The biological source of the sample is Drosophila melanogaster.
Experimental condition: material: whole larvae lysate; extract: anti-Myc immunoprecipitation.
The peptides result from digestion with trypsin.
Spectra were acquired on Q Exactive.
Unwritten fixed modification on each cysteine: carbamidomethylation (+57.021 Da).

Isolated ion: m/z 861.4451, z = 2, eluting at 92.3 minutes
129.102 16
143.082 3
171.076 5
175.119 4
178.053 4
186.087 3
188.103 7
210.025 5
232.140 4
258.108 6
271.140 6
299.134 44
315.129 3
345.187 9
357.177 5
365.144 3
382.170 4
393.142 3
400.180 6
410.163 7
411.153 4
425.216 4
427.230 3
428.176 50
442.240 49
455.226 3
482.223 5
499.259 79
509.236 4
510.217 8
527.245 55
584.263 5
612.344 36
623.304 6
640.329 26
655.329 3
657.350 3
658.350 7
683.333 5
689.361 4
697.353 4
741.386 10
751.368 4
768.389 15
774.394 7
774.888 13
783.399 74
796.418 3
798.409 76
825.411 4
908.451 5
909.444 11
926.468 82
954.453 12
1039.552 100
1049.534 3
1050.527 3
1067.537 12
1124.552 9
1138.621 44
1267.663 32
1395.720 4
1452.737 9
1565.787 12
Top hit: GVP[Oxidation]GQEVIQGEIGPP[Oxidation]GR
Assignment confidence: 90%
Alternative assignments: none found
Mods: oxidation on P3 and oxidation on P15 | Calculated mass: 1720.8744 Da | Matched intensity: 86% | Bond coverage: 15 of 16 | From protein: Viking, isoform A (vkg, Q9VMV5) | Protein's organism: Drosophila melanogaster | Precursor neutral mass: 1720.876 Da | Residues the ladder does not order: G1-V2
Peak annotations:
* 129.102 = a2
* 143.082 = internal P[Oxidation]G-28
* 171.076 = internal P[Oxidation]G
* 175.119 = y1
* 186.087 = internal GQ
* 232.140 = y2
* 258.108 = internal QE
* 299.134 = internal P[Oxidation]GQ
* 315.129 = internal GQE
* 345.187 = y3
* 357.177 = internal QEV
* 425.216 = y4-17
* 427.230 = a5
* 428.176 = internal P[Oxidation]GQE
* 442.240 = y4
* 455.226 = b5
* 499.259 = y5
* 527.245 = internal P[Oxidation]GQEV
* 584.263 = b6
* 612.344 = y6
* 640.329 = internal P[Oxidation]GQEVI
* 683.333 = b7
* 689.361 = y13-18(2+)
* 741.386 = y7
* 774.394 = y15-18(2+)
* 774.888 = y15-17(2+)
* 783.399 = y15(2+)
* 796.418 = b8
* 798.409 = y8
* 908.451 = y9-18
* 909.444 = y9-17
* 926.468 = y9
* 1039.552 = y10
* 1138.621 = y11
* 1267.663 = y12
* 1395.720 = y13
* 1452.737 = y14
* 1565.787 = y15